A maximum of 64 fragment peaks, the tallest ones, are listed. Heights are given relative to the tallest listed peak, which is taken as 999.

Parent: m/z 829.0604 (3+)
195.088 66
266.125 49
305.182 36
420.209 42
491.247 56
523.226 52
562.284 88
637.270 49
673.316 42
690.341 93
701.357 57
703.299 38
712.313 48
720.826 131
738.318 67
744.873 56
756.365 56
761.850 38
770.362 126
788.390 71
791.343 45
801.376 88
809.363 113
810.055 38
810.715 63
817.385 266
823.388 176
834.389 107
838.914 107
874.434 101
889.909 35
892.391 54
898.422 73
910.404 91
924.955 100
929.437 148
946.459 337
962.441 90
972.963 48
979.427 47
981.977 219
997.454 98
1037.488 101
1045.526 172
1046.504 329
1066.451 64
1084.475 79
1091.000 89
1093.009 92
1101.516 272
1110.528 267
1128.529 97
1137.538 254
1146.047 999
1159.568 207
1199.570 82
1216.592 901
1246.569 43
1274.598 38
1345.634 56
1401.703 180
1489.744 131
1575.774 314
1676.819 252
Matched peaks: y(3) = 305.18, y(4) = 420.21, y(5) = 491.25, y(6) = 562.28, y(7) = 690.34, y(9) = 946.46, y(10) = 1045.53, y(11) = 1159.57, y(12) = 1216.59, y(13) = 1401.70, y(13)^2+ = 701.36, y(14)^2+ = 744.87, y(15) = 1575.77, y(15)^2+ = 788.39, y(16) = 1676.82, y(16)^2+ = 838.91, y(17)^2+ = 874.43, y(18)^2+ = 924.96, y(19)^2+ = 981.98, y(20)^2+ = 1046.50, y(21)^2+ = 1110.53, y(22)^2+ = 1146.05, y(23)^3+ = 810.06, b(2) = 195.09, b(3) = 266.13, b(5) = 523.23, b(6) = 637.27, b(7) = 738.32, b(9) = 910.40, b(11) = 1084.48, b(14)^2+ = 720.83, b(15)^2+ = 770.36, b(16)^2+ = 834.39, b(17)^2+ = 898.42, b(18)^2+ = 962.44, b(21)^2+ = 1091.00, y(7)-NH3 = 673.32, y(8)-NH3 = 801.38, y(9)-NH3 = 929.44, y(12)-NH3 = 1199.57, y(19)-H2O^2+ = 972.96, y(20)-H2O^2+ = 1037.49, y(21)-H2O^2+ = 1101.52, y(22)-NH3^2+ = 1137.54, b(8)-H2O = 791.34, b(9)-H2O = 892.39, b(10)-H2O = 979.43, b(11)-H2O = 1066.45, b(14)-NH3^2+ = 712.31, b(15)-NH3^2+ = 761.85, b(17)-NH3^2+ = 889.91, precursor-NH3^3+ = 823.39
Interpretation: GHAQENTATSSK[Carbamidomethyl]GNVQQQAADSAK
Probability correct: 90%
Theoretical neutral mass: 2484.1589 Da | Mass error: +0.2 ppm | Matched intensity: 87% | Bonds covered: 21 of 23 | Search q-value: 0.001 | Source protein: Nucleic acid binding protein (LOC102601596, M1CKN2) | Species: Solanum tuberosum | Measured neutral mass: 2484.159 Da | Residues the ladder does not order: S22-K24

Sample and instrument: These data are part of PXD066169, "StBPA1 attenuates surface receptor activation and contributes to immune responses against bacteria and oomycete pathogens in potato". organism=Solanum tuberosum. Recorded for this sample: material: recombinant protein (GST-StBPA) in vitro kinase reaction; treatment: MBP-StBAK1 kinase domain. Peptides were generated by digestion with trypsin. The peptides were measured on Q Exactive.